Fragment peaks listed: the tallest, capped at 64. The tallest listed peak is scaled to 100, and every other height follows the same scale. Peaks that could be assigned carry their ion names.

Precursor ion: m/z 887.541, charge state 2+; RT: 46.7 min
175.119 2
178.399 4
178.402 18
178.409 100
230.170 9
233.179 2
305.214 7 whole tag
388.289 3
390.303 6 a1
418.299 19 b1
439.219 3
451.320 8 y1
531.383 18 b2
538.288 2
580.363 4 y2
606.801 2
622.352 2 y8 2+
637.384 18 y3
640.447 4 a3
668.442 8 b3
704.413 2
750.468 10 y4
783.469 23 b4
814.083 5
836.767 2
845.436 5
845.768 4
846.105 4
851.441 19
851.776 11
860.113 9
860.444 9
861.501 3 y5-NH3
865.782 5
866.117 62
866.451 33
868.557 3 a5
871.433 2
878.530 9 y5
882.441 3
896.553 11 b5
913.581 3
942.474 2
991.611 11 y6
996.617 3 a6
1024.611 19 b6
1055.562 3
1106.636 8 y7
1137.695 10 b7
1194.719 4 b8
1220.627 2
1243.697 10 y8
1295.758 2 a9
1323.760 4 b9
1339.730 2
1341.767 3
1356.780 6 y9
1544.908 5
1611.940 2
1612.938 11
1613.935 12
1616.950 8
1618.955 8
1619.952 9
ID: [TMTpro]-LLHDLQIGEK[TMTpro] - very high, 99%
Chemical formula: C68[13C]14H138N16[15N]4O22
Taxon: Homo sapiens
Neutral mass: 1773.067 Da
Order not shown by the fragments: none

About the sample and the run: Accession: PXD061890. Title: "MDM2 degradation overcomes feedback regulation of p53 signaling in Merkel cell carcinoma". The specimen is from Homo sapiens. enzyme=trypsin. Note that the data were acquired on Orbitrap Fusion Lumos with HCD fragmentation.